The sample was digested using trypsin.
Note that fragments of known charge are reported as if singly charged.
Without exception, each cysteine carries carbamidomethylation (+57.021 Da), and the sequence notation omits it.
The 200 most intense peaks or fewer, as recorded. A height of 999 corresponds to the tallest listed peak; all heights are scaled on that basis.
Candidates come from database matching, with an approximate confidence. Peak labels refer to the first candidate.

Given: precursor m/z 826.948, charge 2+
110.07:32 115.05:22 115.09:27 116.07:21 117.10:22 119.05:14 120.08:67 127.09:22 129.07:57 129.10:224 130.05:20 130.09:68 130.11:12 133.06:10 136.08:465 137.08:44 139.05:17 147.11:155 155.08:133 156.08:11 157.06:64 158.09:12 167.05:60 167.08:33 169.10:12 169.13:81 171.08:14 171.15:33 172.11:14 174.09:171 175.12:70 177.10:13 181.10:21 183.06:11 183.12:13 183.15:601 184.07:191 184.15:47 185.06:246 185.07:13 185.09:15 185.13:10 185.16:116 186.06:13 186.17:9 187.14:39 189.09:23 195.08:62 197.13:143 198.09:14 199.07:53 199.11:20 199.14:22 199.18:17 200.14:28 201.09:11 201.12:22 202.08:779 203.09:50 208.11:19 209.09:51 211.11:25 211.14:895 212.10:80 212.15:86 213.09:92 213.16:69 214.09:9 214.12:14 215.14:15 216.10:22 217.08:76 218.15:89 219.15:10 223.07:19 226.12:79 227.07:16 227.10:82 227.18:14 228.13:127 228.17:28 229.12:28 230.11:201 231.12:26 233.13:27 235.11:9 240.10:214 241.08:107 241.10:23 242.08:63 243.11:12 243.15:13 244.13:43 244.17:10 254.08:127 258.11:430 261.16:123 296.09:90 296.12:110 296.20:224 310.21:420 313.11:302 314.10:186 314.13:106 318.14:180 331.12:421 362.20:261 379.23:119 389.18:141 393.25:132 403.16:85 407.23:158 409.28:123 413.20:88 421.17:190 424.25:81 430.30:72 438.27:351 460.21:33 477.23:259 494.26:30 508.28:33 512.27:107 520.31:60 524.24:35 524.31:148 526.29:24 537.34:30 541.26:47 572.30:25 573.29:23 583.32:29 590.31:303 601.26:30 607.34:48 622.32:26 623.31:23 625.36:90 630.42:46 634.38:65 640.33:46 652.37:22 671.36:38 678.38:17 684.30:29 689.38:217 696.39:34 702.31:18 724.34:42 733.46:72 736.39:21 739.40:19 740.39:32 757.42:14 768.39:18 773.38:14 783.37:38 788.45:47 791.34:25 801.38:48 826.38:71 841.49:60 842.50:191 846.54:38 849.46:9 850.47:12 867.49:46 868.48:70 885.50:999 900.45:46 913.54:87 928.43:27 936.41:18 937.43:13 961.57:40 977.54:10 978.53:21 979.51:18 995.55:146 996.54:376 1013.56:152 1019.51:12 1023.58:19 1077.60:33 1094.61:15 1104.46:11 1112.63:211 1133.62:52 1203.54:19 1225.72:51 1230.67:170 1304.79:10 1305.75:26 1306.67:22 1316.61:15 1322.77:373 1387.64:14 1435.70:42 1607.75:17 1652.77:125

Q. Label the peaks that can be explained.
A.
147.11,y1 +K
261.16,y2 +N
362.20,y3 +T
477.23,y4 +D
590.31,y5 +L
689.38,y6 +V
788.45,y7 +V
885.50,y8 +P
1013.56,y9 +Q
1112.63,y10 +V
1225.72,y11 +L
1322.77,y12 +P
202.08,b2 +NS
331.12,b3 +E
541.26,b5 +PL
640.33,b6 +V
768.39,b7 +Q
129.10,y1-H2O
130.09,y1-NH3
244.13,y2-NH3
460.21,y4-NH3
572.30,y5-H2O
573.29,y5-NH3
867.49,y8-H2O
868.48,y8-NH3
995.55,y9-H2O
996.54,y9-NH3
1305.75,y12-NH3
184.07,b2-H2O
185.06,b2-NH3
313.11,b3-H2O
314.10,b3-NH3
524.24,b5-NH3
622.32,b6-H2O
174.09,a2
740.39,a7
169.13,internal PV-CO
171.15,internal VV-CO
183.15,internal PL-CO
185.16,internal LV-CO
189.09,internal SE-CO
197.13,internal PV
198.09,internal TN-H2O
199.07,internal SE-H2O
199.11,internal EP-CO
199.14,internal VV
200.14,internal VQ-CO
201.12,internal LD-CO
209.09,internal EP-H2O
211.14,internal PL
213.16,internal LV
216.10,internal TN
217.08,internal SE
226.12,internal QP
227.10,internal EP
228.13,internal VQ
229.12,internal LD
296.12,internal SEP-H2O
296.20,internal PVV
310.21,internal PLV
314.13,internal SEP
409.28,internal PVVL
424.25,internal VQPV
438.27,internal PLVQ
524.31,internal PVVLD
625.36,internal PVVLDT
130.11,y1-H2O iso1
184.15,internal PL-CO iso1
185.07,b2-H2O iso1
186.17,internal LV-CO iso1
203.09,b2 iso1
212.15,internal PL iso1

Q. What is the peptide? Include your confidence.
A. NSEPLVQPVVLDTNK
Posterior probability: 0.99

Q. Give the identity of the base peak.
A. The ion y8 accounts for m/z 885.50: the last 8 residues (PVVLDTNK), charge 1+.

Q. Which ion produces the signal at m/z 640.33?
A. Ion b6 is the peak at m/z 640.33: the first 6 residues (NSEPLV), charge 1+.